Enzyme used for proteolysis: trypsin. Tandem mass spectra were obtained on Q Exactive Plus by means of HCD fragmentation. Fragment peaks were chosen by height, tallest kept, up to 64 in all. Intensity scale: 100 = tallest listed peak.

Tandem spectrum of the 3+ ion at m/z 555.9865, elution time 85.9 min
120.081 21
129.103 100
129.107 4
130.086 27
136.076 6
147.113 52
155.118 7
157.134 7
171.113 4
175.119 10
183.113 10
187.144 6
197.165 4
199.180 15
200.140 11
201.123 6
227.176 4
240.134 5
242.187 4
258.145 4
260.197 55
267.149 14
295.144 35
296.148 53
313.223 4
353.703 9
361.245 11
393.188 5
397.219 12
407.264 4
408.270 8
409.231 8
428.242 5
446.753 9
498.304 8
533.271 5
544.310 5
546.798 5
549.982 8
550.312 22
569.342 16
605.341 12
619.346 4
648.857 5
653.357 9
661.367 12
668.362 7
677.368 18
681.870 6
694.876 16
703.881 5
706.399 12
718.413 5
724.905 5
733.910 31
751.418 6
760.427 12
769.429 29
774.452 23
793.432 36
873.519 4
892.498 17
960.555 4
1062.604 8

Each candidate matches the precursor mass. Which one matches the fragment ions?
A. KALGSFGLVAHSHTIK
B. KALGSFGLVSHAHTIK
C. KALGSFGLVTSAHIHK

B (KALGSFGLVSHAHTIK).

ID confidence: 99%
Ions assigned: immonium F = 120.081 | y1-H2O = 129.103 | y1-NH3 = 130.086 | y1 = 147.113 | int. LG = 171.113 | b2-NH3 = 183.113 | b2 = 200.140 | int. LGS-H2O = 240.134 | y2-H2O = 242.187 | int. LGS = 258.145 | y2 = 260.197 | b3 = 313.223 | y6^2 = 353.703 | y3 = 361.245 | y7^2 = 397.219 | y8^2 = 446.753 | y4 = 498.304 | prec-H2O^3 = 549.982 | prec-NH3^3 = 550.312 | y5 = 569.342 | y11^2 = 605.341 | y12^2 = 648.857 | b13^2 = 653.357 | b7 = 661.367 | y13-H2O^2 = 668.362 | y13^2 = 677.368 | b14-H2O^2 = 694.876 | b14^2 = 703.881 | y6 = 706.399 | y14-H2O^2 = 724.905 | y14^2 = 733.910 | b15-H2O^2 = 751.418 | b15^2 = 760.427 | y15^2 = 769.429 | b8 = 774.452 | y7 = 793.432 | b9 = 873.519 | y8 = 892.498 | b10 = 960.555 | y10 = 1062.604